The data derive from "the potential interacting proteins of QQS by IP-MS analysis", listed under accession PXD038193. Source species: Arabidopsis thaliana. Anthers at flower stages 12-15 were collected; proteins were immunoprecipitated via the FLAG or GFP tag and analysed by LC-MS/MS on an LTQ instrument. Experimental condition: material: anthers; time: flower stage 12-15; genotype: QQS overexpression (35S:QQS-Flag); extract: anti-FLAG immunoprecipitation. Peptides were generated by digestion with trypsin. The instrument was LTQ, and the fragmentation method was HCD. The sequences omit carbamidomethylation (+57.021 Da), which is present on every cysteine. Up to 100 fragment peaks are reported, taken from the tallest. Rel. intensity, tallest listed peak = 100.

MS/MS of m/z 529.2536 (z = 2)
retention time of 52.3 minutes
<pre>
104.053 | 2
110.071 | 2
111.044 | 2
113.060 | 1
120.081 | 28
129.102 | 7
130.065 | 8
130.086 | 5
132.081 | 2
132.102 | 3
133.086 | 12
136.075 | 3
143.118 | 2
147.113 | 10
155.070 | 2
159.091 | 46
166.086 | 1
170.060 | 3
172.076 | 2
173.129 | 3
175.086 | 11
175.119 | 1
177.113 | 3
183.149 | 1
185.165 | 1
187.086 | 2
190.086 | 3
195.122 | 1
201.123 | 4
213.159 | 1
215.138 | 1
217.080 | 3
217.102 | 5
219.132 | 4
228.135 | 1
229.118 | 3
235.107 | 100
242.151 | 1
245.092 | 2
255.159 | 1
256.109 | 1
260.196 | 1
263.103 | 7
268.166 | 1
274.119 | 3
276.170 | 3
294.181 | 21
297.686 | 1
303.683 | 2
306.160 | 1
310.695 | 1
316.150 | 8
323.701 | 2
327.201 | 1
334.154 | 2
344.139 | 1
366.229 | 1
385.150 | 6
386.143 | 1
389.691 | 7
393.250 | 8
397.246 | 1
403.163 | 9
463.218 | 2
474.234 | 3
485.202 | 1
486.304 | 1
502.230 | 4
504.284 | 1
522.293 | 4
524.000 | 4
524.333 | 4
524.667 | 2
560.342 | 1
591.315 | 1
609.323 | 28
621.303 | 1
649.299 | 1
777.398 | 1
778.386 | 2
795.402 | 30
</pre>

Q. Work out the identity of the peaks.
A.
147.113,y1
294.181,y2
393.250,y3
522.293,y4
609.323,y5
795.402,y6
263.103,b2
129.102,y1-H2O
130.086,y1-NH3
276.170,y2-H2O
504.284,y4-H2O
591.315,y5-H2O
777.398,y6-H2O
389.691,y6-NH3^2
245.092,b2-H2O
235.107,a2
201.123,internal-EV-CO
217.080,internal-SE
229.118,internal-EV
256.109,internal-WS-H2O
274.119,internal-WS
306.160,internal-FW-CO
316.150,internal-SEV
334.154,internal-FW
385.150,internal-WSE-H2O
403.163,internal-WSE
463.218,internal-SEVF
502.230,internal-WSEV
120.081,imm F
159.091,imm W

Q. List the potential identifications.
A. DFWSEVFK (confident, 99%)

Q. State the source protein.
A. Transport protein particle (TRAPP) component (TRAPPC6, Q9CAW4), residues 72 to 79; the same sequence is also encoded elsewhere (other genes: 2).